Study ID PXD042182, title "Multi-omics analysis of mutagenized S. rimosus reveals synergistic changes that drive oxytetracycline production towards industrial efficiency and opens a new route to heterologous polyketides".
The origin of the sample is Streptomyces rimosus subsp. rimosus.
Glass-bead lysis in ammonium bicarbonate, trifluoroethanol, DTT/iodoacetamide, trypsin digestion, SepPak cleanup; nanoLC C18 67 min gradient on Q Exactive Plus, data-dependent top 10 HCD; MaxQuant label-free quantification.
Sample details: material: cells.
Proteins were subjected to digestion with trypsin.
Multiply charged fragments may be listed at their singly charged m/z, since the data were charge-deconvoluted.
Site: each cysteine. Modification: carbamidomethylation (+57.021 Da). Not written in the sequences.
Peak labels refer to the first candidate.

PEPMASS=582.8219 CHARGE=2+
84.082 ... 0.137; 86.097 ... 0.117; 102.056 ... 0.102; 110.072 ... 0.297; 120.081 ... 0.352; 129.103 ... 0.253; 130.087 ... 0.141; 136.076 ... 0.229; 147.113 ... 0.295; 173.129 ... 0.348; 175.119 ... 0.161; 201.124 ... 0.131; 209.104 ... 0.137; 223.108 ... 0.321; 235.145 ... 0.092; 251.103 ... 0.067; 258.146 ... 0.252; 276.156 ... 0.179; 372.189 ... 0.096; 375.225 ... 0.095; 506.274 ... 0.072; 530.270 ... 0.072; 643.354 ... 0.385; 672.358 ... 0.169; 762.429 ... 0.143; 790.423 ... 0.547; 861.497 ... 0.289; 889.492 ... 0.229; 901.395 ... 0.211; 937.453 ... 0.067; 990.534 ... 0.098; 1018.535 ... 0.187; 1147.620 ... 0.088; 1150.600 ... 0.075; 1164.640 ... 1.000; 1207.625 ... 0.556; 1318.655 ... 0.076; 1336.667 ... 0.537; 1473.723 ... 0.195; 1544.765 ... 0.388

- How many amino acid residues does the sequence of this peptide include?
  It has 11 residues.

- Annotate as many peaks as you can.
  84.082 = immonium K-NH3 | 86.097 = immonium L/I | 102.056 = immonium E | 120.081 = immonium F | 129.103 = y1-H2O+ | 130.087 = y1-NH3+ | 147.113 = y1+ | 258.146 = y2-H2O+ | 276.156 = y2+ | 375.225 = y3+ | 530.270 = b6+ | 643.354 = b7+ | 762.429 = a8+ | 790.423 = b8+ | 861.497 = a9+ | 889.492 = b9+ | 990.534 = y10-H2O+ | 1018.535 = b10+ | 1164.640 = p+

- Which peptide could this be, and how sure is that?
  - RGTGGTLFVEK (confidence 99%)

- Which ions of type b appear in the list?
  b6, b7, b8, b9 and b10.

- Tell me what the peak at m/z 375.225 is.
  The peak at m/z 375.225 comes from y3+, that is, the last 3 residues (VEK), charge 1+.